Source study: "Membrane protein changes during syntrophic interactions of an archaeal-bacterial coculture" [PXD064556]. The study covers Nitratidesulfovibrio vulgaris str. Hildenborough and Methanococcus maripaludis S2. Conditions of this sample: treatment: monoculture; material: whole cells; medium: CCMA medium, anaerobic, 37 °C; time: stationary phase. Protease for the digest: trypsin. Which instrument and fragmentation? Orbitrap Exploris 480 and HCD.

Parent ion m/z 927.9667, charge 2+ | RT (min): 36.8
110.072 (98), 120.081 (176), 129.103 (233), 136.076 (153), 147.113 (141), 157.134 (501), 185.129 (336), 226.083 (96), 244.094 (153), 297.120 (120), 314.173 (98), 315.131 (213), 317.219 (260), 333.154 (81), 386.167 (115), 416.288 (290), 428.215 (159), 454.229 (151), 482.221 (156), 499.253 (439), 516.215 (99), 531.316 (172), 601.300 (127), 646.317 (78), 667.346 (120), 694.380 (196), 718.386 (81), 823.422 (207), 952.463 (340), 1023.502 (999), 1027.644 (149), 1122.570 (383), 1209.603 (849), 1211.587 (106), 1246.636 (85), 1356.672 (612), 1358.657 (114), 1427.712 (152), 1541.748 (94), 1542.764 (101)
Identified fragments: 147.113 [y1] | 317.219 [y3] | 416.288 [y4] | 531.316 [y5] | 694.380 [y6] | 823.422 [y7] | 952.463 [y8] | 1023.502 [y9] | 1122.570 [y10] | 1209.603 [y11] | 1356.672 [y12] | 1427.712 [y13] | 1541.748 [y14] | 185.129 [b2] | 314.173 [b3] | 428.215 [b4] | 499.253 [b5] | 646.317 [b6] | 129.103 [y1-H2O] | 482.221 [b5-NH3] | 157.134 [a2] | 226.083 [int EN-H2O] | 244.094 [int EN] | 297.120 [int ENA-H2O] | 315.131 [int ENA] | 333.154 [int NAF] | 120.081 [imm(F)] | 136.076 [imm(Y)] | 1542.764 [y14 isotope]
Leading candidate: AIENAFSVAEEYDVGIK
Confidence: 99%
PTMs: none
Formula: C83H127N19O29
Error: +7.6 ppm
Matched intensity: 86%
Precursor neutral mass: 1853.919 Da
Residues whose order the peaks leave open: A1-I2, G15-I16